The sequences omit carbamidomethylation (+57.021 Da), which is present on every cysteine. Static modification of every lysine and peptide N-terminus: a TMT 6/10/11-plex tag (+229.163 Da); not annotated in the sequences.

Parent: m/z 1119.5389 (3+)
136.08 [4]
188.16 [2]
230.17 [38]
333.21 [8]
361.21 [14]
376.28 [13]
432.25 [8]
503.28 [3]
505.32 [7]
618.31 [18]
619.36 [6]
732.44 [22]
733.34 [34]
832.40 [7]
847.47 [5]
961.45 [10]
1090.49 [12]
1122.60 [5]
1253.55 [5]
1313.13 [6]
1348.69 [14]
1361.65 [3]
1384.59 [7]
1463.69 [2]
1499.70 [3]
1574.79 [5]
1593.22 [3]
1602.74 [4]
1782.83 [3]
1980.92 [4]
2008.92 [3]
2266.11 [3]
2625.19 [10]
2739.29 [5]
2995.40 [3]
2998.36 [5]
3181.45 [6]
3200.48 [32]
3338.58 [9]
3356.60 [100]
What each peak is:
ion	m/z
y1 +K	376.28
y2 +E	505.32
y3 +N	619.36
y4 +L	732.44
y5 +D	847.47
y7 +FQ	1122.60
y9 +PE	1348.69
y11 +PE	1574.79
y20	2739.29
b1 +M	361.21
b2 +A	432.25
b3 +A	503.28
b4 +D	618.31
b5 +D	733.34
b6 +V	832.40
b7 +E	961.45
b8 +E	1090.49
b9 +Y	1253.55
b10 +M	1384.59
b13 +IER	1782.83
b15 +PE	2008.92
y20-NH3²⁺	1361.65
a1	333.21
a15	1980.92
precursor	3356.60
imm Y	136.08
tag ion	230.17
Hits:
1. MAADDVEEYMIERPEPEFQDLNEK | almost certain
Mods: only the fixed ones; Bonds covered: 18 of 23; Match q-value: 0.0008; Organism: Homo sapiens; Neutral mass: 3355.595 Da

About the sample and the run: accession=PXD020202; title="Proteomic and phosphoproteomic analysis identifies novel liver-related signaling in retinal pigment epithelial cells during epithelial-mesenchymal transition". The biological source of the sample is Homo sapiens. Experimental condition: strain: hiPSC-derived retinal pigment epithelium (from IMR-90 fibroblast iPSCs); material: cells. Proteins were subjected to digestion with trypsin. Data were collected on Q Exactive. These are deconvoluted peaks, so an ion of higher charge, the precursor included, can appear at its 1+ m/z.